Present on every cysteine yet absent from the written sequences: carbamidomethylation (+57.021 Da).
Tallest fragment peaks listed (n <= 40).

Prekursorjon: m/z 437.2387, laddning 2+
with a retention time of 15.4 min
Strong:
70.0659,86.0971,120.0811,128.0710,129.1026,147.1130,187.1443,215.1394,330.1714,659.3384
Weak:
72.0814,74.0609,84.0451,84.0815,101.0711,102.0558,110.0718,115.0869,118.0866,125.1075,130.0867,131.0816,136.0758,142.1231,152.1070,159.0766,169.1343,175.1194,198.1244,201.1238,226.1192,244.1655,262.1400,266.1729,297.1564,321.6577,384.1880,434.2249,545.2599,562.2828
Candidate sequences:
- LTPQASEK: 0.95
Mods: none; Share of listed intensity explained: 71%; Bond coverage: 4 of 7; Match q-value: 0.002; From protein: DNA replication licensing factor mcm-5 (mcm-5, Q21902); Order not shown by the fragments: L1-T2, A5-E7
Fragment ions: immonium P 70.0659, immonium T 74.0609, immonium E-H2O 84.0451, immonium K-NH3 84.0815, immonium L/I 86.0971, immonium Q 101.0711, immonium E 102.0558, y1-H2O+ 129.1026, y1-NH3+ 130.0867, AS-CO internal 131.0816, y1+ 147.1130, AS internal 159.0766, a2+ 187.1443, PQ-CO internal 198.1244, b2+ 215.1394, PQ internal 226.1192, PQA internal 297.1564, y6-NH3++ 321.6577, y6++ 330.1714, PQAS internal 384.1880, y4+ 434.2249, y5-NH3+ 545.2599, y5+ 562.2828, y6+ 659.3384

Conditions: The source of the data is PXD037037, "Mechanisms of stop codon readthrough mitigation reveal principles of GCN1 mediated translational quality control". Species listed for the study: Caenorhabditis elegans and Homo sapiens. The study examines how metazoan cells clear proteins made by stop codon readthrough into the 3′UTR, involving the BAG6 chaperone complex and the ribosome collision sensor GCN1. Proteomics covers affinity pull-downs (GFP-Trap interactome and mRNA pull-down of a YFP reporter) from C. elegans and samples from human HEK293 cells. Proteolysis: trypsin. Instrument: Q Exactive HF; fragmentation: HCD.